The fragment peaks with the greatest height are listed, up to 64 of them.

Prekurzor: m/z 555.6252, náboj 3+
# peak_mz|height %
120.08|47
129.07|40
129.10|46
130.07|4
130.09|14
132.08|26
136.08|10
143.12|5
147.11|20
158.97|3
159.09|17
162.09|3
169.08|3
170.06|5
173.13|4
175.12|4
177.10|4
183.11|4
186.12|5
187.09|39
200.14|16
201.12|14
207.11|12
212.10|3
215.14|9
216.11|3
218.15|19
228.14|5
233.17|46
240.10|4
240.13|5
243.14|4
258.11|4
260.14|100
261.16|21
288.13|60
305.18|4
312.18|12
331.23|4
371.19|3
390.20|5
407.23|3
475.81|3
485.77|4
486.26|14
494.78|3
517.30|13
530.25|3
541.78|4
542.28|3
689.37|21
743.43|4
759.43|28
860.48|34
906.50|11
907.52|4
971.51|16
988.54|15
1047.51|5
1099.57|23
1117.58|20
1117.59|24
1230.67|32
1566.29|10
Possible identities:
1. TWFLEQTGGKGEIAK (confidence 0.99)
PTMs: none | Chemical formula: C76H117N19O23 | Precursor mass error: -1.9 ppm | Matched intensity: 72% | Bond coverage: 10 of 14 | Measured neutral mass: 1663.854 Da | Order not shown by the fragments: T1-W2, G8-K10, G11-E12
Peak annotations: 120.08 (immonium F), 129.10 (y1-H2O), 130.09 (y1-NH3), 147.11 (y1), 159.09 (immonium W), 186.12 (internal GK), 200.14 (y2-H2O), 201.12 (y2-NH3), 215.14 (internal LE-CO), 218.15 (y2), 233.17 (internal FL-CO), 240.10 (internal EQ-H2O), 243.14 (internal LE), 258.11 (internal EQ), 260.14 (a2), 261.16 (internal FL), 288.13 (b2), 331.23 (y3), 371.19 (internal LEQ), 390.20 (internal FLE), 485.77 (y10-H2O++), 486.26 (y10-NH3++), 494.78 (y10++), 517.30 (y5), 689.37 (y13++), 759.43 (y8), 860.48 (y9), 971.51 (y10-NH3), 988.54 (y10), 1099.57 (y11-H2O), 1117.59 (y11), 1230.67 (y12)

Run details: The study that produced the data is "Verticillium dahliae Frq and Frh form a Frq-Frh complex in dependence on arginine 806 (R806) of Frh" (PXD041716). Species of origin: Verticillium dahliae JR2. Peptides were generated by digestion with trypsin. Spectra were acquired on Q Exactive HF. The peak lists were processed by MaxQuant, which moves fragments of known charge to their 1+ m/z.